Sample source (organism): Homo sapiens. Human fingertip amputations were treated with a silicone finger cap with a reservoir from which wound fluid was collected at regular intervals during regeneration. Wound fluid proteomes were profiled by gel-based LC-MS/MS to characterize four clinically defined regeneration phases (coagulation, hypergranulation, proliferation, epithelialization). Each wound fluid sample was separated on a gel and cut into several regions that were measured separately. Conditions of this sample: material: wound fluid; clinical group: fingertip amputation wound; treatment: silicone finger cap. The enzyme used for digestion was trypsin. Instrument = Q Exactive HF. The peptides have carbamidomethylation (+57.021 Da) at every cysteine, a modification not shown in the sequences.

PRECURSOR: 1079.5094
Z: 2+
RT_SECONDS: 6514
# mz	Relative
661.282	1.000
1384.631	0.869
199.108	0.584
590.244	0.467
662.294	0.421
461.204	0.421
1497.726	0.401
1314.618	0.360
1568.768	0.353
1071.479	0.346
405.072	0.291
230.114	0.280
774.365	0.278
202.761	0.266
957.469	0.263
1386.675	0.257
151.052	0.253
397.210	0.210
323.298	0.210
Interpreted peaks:
397.210,y3
1071.479,y9
1384.631,y12
1497.726,y13
1568.768,y14
199.108,b2
461.204,b4
590.244,b5
661.282,b6
774.365,b7
Best match: [Delta:H(2)C(2)]-TAFDEAIAELDTLSEESYK, probability 40%
Neutral mass: 2157.004 Da